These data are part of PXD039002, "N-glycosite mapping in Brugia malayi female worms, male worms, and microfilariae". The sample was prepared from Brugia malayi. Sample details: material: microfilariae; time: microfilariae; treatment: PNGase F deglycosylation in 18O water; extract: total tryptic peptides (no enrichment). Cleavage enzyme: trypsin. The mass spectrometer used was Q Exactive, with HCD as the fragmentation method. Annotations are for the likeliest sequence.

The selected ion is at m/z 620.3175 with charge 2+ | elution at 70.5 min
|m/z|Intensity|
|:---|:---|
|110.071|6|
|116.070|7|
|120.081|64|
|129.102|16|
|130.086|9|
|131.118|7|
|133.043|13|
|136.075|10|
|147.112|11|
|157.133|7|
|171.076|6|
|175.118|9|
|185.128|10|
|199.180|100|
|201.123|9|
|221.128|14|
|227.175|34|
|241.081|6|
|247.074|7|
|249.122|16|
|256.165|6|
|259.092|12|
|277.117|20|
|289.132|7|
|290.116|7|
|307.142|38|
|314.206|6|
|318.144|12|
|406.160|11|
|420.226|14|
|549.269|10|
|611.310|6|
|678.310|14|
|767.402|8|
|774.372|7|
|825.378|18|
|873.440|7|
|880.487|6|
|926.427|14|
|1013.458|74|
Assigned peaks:
m/z 147.112: y1
m/z 307.142: y2
m/z 420.226: y3
m/z 549.269: y4
m/z 678.310: y5
m/z 825.378: y6
m/z 926.427: y7
m/z 1013.458: y8
m/z 227.175: b2
m/z 314.206: b3
m/z 129.102: y1-H2O
m/z 130.086: y1-NH3
m/z 289.132: y2-H2O
m/z 290.116: y2-NH3
m/z 199.180: a2
m/z 611.310: p-H2O++
m/z 201.123: LS internal
m/z 221.128: TF-CO internal
m/z 241.081: EE-H2O internal
m/z 249.122: TF internal
m/z 259.092: EE internal
m/z 277.117: FE internal
m/z 406.160: FEE internal
m/z 120.081: imm(F)
m/z 133.043: imm(C(cam))
Sequence: LLSTFEELC[+57.0215]K (confidence 99%)
Calculated monoisotopic mass: 1238.6217 Da
Explained intensity: 83%
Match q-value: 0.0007
Taxon: Brugia malayi
Neutral mass: 1238.620 Da